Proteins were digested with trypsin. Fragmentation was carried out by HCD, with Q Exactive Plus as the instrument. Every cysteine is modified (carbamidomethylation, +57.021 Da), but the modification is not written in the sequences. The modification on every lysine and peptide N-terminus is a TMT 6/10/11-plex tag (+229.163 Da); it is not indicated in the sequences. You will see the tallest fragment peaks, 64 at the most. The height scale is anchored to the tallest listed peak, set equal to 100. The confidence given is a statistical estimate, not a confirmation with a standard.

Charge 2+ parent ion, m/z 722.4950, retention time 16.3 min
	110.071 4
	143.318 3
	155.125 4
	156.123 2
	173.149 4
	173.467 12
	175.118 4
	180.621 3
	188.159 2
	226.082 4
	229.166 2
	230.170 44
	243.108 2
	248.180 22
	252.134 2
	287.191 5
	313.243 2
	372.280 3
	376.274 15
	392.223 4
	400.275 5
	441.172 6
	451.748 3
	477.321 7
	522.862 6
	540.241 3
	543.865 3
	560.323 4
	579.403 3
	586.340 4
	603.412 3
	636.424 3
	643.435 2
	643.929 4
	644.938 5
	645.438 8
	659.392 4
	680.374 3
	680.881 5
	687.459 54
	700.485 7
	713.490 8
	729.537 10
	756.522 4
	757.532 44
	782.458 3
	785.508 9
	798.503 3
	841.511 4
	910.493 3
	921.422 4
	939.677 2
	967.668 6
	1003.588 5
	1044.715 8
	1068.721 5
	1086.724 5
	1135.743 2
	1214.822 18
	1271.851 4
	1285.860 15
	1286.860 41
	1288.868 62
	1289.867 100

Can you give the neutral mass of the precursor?
In daltons, 1442.975, from (m/z − 1.00728) × 2.

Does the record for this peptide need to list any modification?
No, nothing to report.

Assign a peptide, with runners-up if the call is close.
{"GLKPLTK": "95%"}

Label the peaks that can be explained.
376.274 y1, 477.321 y2, 687.459 y4, 1044.715 y5, 522.862 y5(2+), 579.403 y6(2+), 287.191 b1, 400.275 b2, 757.532 b3, 967.668 b5, 1068.721 b6, 372.280 a2, 729.537 a3, 939.677 a5, 713.490 prec-H2O(2+), 230.170 cleaved tag

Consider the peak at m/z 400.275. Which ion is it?
The signal at m/z 400.275 is annotated b2: the first 2 residues (GL), charge 1+.

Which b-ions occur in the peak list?
b1, b2, b3, b5 and b6.

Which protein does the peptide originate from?
Hyaluronan/mRNA-binding protein domain-containing protein (CTHT_0022330, G0S428, Chaetomium thermophilum), residues 207 to 213.

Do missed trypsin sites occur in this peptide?
None were missed.